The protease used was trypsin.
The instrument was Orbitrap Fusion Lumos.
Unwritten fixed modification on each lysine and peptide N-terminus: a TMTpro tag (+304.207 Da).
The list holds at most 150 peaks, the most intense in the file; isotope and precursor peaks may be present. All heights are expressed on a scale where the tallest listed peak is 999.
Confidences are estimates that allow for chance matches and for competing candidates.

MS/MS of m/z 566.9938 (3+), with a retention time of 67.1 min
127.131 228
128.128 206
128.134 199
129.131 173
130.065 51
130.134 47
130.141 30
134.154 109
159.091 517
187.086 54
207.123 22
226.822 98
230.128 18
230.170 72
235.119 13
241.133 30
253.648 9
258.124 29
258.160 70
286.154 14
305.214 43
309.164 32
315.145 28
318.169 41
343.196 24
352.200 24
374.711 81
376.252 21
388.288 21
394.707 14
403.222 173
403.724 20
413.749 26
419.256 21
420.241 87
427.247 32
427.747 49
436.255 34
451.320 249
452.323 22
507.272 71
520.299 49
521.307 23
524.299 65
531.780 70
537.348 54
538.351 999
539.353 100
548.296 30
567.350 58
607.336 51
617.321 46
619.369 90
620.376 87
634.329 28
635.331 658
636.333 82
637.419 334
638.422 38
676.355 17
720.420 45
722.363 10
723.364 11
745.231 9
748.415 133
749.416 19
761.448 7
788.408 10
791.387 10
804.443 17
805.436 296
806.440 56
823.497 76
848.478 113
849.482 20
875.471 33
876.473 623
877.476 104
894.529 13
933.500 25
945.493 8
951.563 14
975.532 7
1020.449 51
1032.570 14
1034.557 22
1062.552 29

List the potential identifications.
DSQIGAWVSK (0.99)

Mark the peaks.
reporter = 127.131, reporter = 128.128, reporter = 128.134, reporter = 129.131, reporter = 130.134, reporter = 130.141, reporter = 134.154, imm W = 159.091, int. AW-CO = 230.128, int. AW = 258.124, int. WV-CO = 258.160, int. WV = 286.154, cleaved tag = 305.214, int. GAW = 315.145, b1 = 420.241, y9(3+) = 427.247, y1 = 451.320, y1+i = 452.323, b2 = 507.272, y2 = 538.351, y2+i = 539.353, a3 = 607.336, b3-H2O = 617.321, b3 = 635.331, b3+i = 636.333, y3 = 637.419, y3+i = 638.422, a4 = 720.420, b4 = 748.415, b4+i = 749.416, b5-NH3 = 788.408, b5 = 805.436, b5+i = 806.440, y4 = 823.497, a6 = 848.478, a6+i = 849.482, b6 = 876.473, b6+i = 877.476, y5 = 894.529, y6 = 951.563, a7 = 1034.557, b7 = 1062.552